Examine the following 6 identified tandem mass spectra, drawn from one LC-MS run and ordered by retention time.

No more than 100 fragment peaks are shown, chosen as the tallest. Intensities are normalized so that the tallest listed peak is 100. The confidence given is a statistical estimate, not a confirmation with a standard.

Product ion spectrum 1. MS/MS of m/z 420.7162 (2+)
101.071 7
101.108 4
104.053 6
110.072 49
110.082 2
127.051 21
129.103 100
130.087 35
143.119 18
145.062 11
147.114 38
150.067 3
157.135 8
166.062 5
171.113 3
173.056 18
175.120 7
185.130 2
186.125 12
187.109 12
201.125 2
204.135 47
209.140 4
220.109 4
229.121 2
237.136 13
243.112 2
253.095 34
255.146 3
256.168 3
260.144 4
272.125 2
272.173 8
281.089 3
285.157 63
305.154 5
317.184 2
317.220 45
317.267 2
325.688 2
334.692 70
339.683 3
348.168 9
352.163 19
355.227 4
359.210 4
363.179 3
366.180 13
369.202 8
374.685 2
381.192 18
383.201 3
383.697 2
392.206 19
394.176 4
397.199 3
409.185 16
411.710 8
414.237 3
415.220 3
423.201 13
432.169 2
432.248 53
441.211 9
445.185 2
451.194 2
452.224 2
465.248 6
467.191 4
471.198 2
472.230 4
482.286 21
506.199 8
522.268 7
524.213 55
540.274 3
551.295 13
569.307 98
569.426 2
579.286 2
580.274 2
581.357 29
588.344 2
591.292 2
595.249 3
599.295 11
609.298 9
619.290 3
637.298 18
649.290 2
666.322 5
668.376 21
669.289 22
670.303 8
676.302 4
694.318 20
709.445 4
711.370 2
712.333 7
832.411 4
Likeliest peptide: GDVHDLGK
Estimated confidence: 99%
Peak identities:
101.108 → imm. K
110.072 → imm. H
129.103 → y1-18
130.087 → y1-17
143.119 → internal LG-28
145.062 → a2
147.114 → y1
171.113 → internal LG
173.056 → b2
186.125 → y2-18
187.109 → y2-17
201.125 → internal DL-28
204.135 → y2
209.140 → internal VH-28
229.121 → internal DL
237.136 → internal VH
253.095 → internal HD
272.125 → b3
285.157 → y5^2
317.220 → y3
325.688 → y6-18^2
334.692 → y6^2
352.163 → internal DVH
366.180 → internal HDL
381.192 → a4
383.201 → y7-18^2
383.697 → y7-17^2
392.206 → y7^2
409.185 → b4
411.710 → precursor-18^2
414.237 → y4-18
415.220 → y4-17
423.201 → internal HDLG
432.248 → y4
465.248 → internal VHDL
467.191 → internal DVHD
506.199 → b5-18
524.213 → b5
551.295 → y5-18
569.307 → y5
609.298 → a6
619.290 → b6-18
637.298 → b6
666.322 → a7
668.376 → y6
676.302 → b7-18
694.318 → b7
Another precursor seems to contribute: MKVLGHR, charge 2, m/z 420.75; its peaks: y1 175.120, b2 260.144, b3 359.210, y3 369.202, y4 482.286, y5 581.357, y6 709.445

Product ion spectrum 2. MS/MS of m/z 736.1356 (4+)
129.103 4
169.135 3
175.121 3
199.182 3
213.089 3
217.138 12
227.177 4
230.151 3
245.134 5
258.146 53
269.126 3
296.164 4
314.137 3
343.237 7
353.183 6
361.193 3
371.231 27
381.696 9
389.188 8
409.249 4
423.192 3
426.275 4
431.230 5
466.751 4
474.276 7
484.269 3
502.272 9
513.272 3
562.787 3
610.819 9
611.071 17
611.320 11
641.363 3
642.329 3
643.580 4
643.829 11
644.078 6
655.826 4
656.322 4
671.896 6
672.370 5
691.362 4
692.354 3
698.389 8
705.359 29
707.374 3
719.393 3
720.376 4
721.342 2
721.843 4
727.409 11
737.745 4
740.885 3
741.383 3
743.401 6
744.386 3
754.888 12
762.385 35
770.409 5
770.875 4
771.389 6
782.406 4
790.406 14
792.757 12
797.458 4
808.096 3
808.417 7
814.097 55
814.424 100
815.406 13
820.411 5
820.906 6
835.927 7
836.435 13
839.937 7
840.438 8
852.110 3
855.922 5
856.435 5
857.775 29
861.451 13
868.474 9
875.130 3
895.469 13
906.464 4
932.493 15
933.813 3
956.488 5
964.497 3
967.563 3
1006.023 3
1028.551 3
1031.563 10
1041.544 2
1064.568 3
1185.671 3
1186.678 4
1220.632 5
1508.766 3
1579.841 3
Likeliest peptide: SGIIMPDTAKEKPQEGEVVAVGPGKM[Oxidation]EK
Estimated confidence: 99%
Peak identities:
129.103 → y1-18
199.182 → internal II-28
213.089 → internal PD
217.138 → internal IM-28
227.177 → internal II
230.151 → a3
245.134 → internal IM
258.146 → b3
314.137 → internal PDT
343.237 → a4
353.183 → y6^2
371.231 → b4
381.696 → y7^2
423.192 → y3
431.230 → y8^2
466.751 → y9^2
474.276 → a5
484.269 → b5-18
502.272 → b5
513.272 → internal PDTAK
641.363 → y6-64
698.389 → y7-64
705.359 → y6
743.401 → y21^3
744.386 → y7-18
762.385 → y7
797.458 → y8-64
814.097 → y23^3
814.424 → y23^3 isotope
815.406 → b8
835.927 → y16^2
836.435 → y16^2 isotope
840.438 → b25^3
857.775 → y24^3
861.451 → y8
895.469 → y25^3
906.464 → b17^2
932.493 → y9
964.497 → y18^2
967.563 → y10-64
1028.551 → y19^2
1031.563 → y10
1220.632 → y23^2

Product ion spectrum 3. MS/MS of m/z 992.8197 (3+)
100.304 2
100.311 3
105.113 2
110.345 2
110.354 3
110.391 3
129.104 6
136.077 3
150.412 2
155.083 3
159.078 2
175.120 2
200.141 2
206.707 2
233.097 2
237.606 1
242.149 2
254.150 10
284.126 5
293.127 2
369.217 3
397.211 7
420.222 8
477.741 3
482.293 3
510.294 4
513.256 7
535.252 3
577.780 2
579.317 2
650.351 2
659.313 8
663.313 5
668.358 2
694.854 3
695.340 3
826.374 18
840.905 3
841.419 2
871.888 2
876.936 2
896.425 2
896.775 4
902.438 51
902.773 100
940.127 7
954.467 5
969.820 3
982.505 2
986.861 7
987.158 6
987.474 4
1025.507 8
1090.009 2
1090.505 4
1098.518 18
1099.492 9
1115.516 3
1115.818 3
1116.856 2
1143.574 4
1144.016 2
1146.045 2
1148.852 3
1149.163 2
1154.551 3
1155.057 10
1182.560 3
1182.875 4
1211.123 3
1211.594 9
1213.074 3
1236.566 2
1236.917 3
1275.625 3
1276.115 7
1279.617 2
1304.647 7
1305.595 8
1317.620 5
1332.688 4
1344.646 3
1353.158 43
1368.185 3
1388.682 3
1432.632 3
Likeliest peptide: ASLPGEILPAREFYDYEAKYQDSASR
Estimated confidence: 99%
Peak identities:
136.077 → imm. Y
159.078 → b2
175.120 → y1
254.150 → b3-18
284.126 → internal PGE
369.217 → b4
397.211 → internal LPGE
420.222 → y4
477.741 → y8^2
510.294 → internal PGEIL
513.256 → y9^2
535.252 → y5
577.780 → y10^2
650.351 → b7-18
659.313 → y11^2
663.313 → y6
668.358 → b7
826.374 → y7
871.888 → y14^2
902.438 → y23^3
902.773 → y23^3 isotope
954.467 → y8
987.158 → precursor-17^3
1025.507 → y9
1090.009 → y18-17^2
1090.505 → y18-17^2 isotope
1098.518 → y18^2
1146.045 → y19-18^2
1154.551 → y10
1155.057 → y19^2
1211.594 → y20^2
1276.115 → y21^2
1304.647 → y22^2
1317.620 → y11
1344.646 → y23-17^2
1353.158 → y23^2
1432.632 → y12

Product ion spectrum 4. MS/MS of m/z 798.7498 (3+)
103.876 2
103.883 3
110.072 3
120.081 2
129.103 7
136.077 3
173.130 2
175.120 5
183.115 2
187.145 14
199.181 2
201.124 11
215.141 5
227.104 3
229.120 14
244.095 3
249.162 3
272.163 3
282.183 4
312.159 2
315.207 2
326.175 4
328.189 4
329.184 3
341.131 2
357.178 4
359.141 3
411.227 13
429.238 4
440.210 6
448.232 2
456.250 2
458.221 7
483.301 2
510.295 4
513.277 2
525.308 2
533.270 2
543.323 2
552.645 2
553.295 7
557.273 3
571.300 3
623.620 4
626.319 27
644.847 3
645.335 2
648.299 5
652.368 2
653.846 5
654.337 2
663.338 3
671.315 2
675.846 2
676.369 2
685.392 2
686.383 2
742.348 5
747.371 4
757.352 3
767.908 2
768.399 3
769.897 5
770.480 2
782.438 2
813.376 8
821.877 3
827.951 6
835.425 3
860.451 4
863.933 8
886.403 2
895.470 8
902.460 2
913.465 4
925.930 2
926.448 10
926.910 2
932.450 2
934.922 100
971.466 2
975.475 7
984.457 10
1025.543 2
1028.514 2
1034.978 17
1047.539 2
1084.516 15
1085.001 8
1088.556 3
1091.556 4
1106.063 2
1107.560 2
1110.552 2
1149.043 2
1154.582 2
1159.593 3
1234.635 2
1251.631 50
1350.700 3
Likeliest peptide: YISDRFLPDKAIDLVDEAASR
Estimated confidence: 90%
Peak identities:
120.081 → imm. F
136.077 → imm. Y
175.120 → y1
249.162 → a2
448.232 → b7^2
533.270 → y5
571.300 → y11-18^2
644.847 → b11-18^2
645.335 → b11-17^2
648.299 → y6
653.846 → b11^2
747.371 → y7
767.908 → b13^2
860.451 → y8
895.470 → b7
975.475 → y9
1088.556 → y10
1107.560 → b9
1110.552 → b20^2
1159.593 → y11
Another precursor seems to contribute: VEVTVPEEYMGDVIGDMNSRR, charge 3, m/z 799.38; its peaks: b2 229.120, b3 328.189, b4 429.238, y5 663.338, y9 1047.539

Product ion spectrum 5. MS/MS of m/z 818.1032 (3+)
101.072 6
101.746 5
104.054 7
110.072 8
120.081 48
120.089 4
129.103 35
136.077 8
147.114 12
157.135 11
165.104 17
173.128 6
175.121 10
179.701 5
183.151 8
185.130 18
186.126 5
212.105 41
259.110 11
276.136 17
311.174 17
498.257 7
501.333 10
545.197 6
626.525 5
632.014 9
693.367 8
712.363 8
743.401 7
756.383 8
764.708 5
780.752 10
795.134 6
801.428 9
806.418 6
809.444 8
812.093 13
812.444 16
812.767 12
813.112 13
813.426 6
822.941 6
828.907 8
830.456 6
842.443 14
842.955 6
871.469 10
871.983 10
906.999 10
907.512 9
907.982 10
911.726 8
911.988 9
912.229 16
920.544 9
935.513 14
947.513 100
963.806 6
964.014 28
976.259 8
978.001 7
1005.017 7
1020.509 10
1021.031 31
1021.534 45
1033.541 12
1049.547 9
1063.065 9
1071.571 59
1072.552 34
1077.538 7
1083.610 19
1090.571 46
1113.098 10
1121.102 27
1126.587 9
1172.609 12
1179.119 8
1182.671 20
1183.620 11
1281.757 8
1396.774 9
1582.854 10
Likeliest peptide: PNVTNGGAGESLALLLEEADLRGR
Estimated confidence: 90%
Peak identities:
175.121 → y1
212.105 → b2
311.174 → b3
501.333 → y4
812.093 → precursor-18^3
812.444 → precursor-17^3
842.955 → y15^2
871.469 → y16^2
906.999 → y17^2
935.513 → y18^2
964.014 → y19^2
1021.031 → y20^2
1021.534 → y20^2 isotope
1063.065 → y21-17^2
1071.571 → y21^2
1121.102 → y22^2

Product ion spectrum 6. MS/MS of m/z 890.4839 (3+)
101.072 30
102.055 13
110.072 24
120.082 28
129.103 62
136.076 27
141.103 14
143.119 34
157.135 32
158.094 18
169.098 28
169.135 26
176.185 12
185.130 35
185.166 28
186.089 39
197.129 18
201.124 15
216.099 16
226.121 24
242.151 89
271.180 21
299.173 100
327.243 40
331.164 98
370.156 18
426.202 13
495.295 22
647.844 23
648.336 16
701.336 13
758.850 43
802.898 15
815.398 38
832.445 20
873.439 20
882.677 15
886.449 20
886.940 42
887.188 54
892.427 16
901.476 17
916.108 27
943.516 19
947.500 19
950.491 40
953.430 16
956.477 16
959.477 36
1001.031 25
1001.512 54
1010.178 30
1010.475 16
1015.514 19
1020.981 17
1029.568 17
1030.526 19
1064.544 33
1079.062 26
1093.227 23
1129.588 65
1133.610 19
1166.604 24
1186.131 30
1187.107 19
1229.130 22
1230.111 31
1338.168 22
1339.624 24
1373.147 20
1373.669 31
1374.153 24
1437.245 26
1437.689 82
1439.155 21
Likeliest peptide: NALITGVTGQDGSYLSELLLEKGYK
Estimated confidence: 90%
Peak identities:
101.072 → imm. Q
102.055 → imm. E
129.103 → y1-18
136.076 → imm. Y
158.094 → a2
186.089 → b2
271.180 → a3
299.173 → b3
495.295 → y4
950.491 → y17^2
1079.062 → y20^2
1129.588 → y21^2
1186.131 → y22^2

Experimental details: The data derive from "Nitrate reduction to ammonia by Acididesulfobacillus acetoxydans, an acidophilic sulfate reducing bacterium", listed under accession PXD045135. Biological source: Acididesulfobacillus acetoxydans. Experimental condition: strain: DSM 29876; material: cells; medium: anoxic basal medium with glycerol and yeast extract; time: mid-exponential phase; treatment: nitrate as electron acceptor (20 mM nitrate). Digestion enzyme: trypsin. Acquisition: HCD on Orbitrap Exploris 480.